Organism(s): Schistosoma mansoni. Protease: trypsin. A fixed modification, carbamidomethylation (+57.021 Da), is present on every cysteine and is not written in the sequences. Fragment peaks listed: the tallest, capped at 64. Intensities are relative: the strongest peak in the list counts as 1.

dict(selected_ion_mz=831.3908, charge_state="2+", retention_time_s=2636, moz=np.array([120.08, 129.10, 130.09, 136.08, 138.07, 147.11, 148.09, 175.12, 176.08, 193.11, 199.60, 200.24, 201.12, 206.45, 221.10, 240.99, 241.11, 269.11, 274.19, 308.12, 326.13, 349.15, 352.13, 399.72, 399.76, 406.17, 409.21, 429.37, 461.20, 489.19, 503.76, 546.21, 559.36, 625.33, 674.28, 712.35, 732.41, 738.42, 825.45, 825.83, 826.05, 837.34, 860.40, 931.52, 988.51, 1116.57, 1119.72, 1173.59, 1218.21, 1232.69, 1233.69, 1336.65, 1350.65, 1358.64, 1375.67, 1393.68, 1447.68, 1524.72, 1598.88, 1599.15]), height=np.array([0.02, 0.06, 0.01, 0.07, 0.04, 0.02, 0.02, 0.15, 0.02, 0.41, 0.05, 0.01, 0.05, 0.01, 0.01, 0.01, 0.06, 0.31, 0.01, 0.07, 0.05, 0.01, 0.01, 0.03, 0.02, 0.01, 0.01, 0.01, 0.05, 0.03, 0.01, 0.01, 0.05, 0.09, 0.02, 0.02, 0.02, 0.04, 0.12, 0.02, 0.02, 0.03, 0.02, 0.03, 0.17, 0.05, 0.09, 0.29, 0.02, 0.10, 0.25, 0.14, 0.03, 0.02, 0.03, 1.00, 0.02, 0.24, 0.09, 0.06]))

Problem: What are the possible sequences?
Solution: HMGYGQYSISYTVR
Probability: 99%

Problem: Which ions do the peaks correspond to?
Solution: 1393.68 y12, 269.11 b2, 1173.59 y10, 1524.72 y13, 988.51 y8, 175.12 y1, 1336.65 y11, 825.45 y7, 625.33 y5, 136.08 Imm-Y, 308.12 b3-H2O, 241.11 a2, 1116.57 y9, 201.12 internal SI, 326.13 b3, 461.20 a4, 738.42 y6, 1375.67 y12-H2O, 837.34 b7, 489.19 b4, 674.28 b6, 349.15 internal YGQ, 546.21 b5, 406.17 internal GYGQ, 274.19 y2, 352.13 internal MGY

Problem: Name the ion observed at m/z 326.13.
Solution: m/z 326.13: b3, the first 3 residues (HMG), charge 1+.

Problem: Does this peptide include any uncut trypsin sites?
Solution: Missed sites: 0.

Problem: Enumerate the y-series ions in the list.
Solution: y1, y2, y5, y6, y7, y8, y9, y10, y11, y12 and y13.

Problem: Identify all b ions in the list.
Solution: b2, b3, b4, b5, b6 and b7.